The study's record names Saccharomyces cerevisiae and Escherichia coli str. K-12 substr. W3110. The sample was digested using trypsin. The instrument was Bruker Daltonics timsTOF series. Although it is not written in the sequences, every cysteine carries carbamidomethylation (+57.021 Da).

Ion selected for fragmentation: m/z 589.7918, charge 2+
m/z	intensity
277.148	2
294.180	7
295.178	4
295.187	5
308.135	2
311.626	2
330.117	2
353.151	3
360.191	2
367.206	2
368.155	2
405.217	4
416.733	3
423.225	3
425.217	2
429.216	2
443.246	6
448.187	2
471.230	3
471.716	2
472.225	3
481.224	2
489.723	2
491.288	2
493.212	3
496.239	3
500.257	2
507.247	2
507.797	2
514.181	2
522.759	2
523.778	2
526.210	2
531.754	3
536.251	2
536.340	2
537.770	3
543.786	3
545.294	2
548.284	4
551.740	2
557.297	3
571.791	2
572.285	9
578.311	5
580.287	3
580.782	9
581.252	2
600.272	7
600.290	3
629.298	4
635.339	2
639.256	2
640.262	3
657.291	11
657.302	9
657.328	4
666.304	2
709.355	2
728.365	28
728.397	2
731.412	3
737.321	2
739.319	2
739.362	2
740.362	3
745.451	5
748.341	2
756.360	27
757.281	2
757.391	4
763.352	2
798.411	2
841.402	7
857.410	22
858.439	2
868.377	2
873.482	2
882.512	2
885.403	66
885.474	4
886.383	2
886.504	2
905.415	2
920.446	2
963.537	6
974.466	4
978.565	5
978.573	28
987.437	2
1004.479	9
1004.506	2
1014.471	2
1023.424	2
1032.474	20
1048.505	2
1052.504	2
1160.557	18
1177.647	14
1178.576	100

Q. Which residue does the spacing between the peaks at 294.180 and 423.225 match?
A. Difference 129.045, in line with glutamate (E) (residue mass 129.043).

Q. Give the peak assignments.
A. 294.180: y2 | 405.217: y3-H2O | 423.225: y3 | 471.230: b4 | 580.782: parent-H2O^2 | 600.272: b5 | 629.298: a6 | 640.262: b6-NH3 | 657.291: b6 | 728.365: a7 | 756.360: b7 | 857.410: a8 | 868.377: b8-NH3 | 885.403: b8 | 1004.479: a9 | 1014.471: b9-H2O | 1032.474: b9 | 1178.576: parent

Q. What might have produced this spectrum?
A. NAREEGVEFK (confidence 99%)

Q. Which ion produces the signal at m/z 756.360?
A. m/z 756.360 is assigned as b7, that is, the first 7 residues (NAREEGV), charge 1+.

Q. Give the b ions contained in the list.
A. b4, b5, b6, b7, b8 and b9.

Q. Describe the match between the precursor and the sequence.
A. Calc. m/z 589.7937, error -3.1 ppm.